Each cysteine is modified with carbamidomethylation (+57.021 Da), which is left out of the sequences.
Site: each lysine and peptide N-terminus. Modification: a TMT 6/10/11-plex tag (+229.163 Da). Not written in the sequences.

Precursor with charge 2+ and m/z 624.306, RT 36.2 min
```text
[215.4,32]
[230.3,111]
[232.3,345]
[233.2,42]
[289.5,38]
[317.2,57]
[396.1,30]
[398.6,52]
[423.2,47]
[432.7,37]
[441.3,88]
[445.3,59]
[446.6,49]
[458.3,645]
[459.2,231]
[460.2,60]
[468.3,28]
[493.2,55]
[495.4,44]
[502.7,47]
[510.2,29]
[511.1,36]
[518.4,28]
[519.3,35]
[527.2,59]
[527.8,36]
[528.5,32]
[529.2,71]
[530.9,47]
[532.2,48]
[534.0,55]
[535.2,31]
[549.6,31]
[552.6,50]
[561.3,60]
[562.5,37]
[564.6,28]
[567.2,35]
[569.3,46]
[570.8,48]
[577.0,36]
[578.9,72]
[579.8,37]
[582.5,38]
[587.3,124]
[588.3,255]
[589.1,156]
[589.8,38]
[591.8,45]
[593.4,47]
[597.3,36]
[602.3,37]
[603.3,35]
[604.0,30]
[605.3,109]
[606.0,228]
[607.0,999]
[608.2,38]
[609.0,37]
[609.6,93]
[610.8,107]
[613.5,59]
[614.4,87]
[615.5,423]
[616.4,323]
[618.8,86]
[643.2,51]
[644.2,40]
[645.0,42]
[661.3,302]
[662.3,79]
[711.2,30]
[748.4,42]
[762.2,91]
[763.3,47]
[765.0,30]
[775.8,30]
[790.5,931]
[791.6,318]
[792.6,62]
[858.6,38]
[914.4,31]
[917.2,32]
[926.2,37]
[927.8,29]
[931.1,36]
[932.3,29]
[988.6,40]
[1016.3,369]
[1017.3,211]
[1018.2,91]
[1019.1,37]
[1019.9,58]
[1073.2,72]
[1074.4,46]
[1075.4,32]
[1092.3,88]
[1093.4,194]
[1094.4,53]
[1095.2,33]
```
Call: SQSEEPEGR (very high)
Mods: only the fixed ones; Formula: C47[13C]4H83N14[15N]O21; Calculated mass: 1246.5992 Da; Intensity explained: 42%; Bond coverage: 6 of 8; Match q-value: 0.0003; Protein's organism: Homo sapiens; Observed mass: 1246.597 Da; Residues the ladder does not order: P6-E7, G8-R9
Peak annotations: 232.3 = y2+ | 317.2 = b1+ | 441.3 = y4-NH3+ | 445.3 = b2+ | 458.3 = y4+ | 459.2 = y4+ isotope | 532.2 = b3+ | 569.3 = y5-H2O+ | 587.3 = y5+ | 615.5 = precursor-H2O++ | 661.3 = b4+ | 662.3 = b4+ isotope | 790.5 = b5+ | 791.6 = b5+ isotope | 1016.3 = b7+ | 1017.3 = b7+ isotope

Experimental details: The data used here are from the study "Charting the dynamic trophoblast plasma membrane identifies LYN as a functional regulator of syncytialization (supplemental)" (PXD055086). Source species: Homo sapiens. Sample details: extract: streptavidin enrichment of proximity-biotinylated plasma membrane proteins. Protease used: trypsin. Peptides were fragmented with CID and the spectra were recorded on Orbitrap Fusion Lumos. Low-resolution MS/MS; allow 0.5 m/z on fragment masses.